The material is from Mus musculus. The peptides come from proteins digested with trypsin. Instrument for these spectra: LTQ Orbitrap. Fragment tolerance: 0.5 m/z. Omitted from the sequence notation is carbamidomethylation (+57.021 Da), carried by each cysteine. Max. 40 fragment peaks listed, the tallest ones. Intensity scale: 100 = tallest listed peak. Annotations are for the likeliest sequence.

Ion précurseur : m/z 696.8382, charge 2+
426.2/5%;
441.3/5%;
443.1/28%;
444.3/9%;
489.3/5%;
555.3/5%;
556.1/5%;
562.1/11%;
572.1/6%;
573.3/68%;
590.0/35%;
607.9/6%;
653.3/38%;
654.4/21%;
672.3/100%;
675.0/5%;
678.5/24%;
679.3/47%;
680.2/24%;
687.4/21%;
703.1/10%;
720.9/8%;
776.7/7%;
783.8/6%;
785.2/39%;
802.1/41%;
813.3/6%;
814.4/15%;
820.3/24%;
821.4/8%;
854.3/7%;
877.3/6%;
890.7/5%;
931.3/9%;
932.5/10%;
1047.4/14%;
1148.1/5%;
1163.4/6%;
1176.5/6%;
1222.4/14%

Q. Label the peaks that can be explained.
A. 573.3 is y4 | 672.3 is y5 | 785.2 is y6 | 932.5 is y7 | 1047.4 is y8 | 1176.5 is y9 | 820.3 is b7 | 426.2 is y3-H2O | 555.3 is y4-H2O | 556.1 is y4-NH3 | 443.1 is b4-H2O | 590.0 is b5-H2O | 703.1 is b6-H2O | 931.3 is b8-H2O | 1222.4 is b10-H2O | 821.4 is b7 M+1

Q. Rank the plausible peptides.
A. ESEDFIVEQYK(+6) (prob. 0.99)